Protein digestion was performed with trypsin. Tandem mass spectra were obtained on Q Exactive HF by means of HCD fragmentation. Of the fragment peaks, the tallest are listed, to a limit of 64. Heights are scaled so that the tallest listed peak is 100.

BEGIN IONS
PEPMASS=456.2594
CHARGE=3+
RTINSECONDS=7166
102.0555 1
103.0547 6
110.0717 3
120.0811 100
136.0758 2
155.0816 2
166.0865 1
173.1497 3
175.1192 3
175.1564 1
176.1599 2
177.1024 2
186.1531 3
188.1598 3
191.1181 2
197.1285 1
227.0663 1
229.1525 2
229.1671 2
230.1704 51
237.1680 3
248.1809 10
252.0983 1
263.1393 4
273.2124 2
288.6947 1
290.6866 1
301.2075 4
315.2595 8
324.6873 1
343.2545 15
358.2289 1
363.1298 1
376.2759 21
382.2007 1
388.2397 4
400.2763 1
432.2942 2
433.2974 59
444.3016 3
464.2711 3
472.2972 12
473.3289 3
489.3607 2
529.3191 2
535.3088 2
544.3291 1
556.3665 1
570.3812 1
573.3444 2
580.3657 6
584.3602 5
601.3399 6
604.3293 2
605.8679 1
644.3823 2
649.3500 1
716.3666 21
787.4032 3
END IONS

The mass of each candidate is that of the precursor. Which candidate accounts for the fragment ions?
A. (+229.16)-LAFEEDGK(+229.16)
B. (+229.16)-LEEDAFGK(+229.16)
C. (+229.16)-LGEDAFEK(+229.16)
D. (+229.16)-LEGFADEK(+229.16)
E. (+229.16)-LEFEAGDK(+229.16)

B ((+229.16)-LEEDAFGK(+229.16)).

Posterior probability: 0.99
What each peak is: 120.0811 [immonium F], 433.2974 [y2], 230.1704 [tag ion], 376.2759 [y1], 716.3666 [b4], 343.2545 [b1], 472.2972 [b2], 315.2595 [a1], 580.3657 [y3], 601.3399 [b3], 787.4032 [b5], 444.3016 [a2], 573.3444 [a3], 290.6866 [y3²⁺], 102.0555 [immonium E]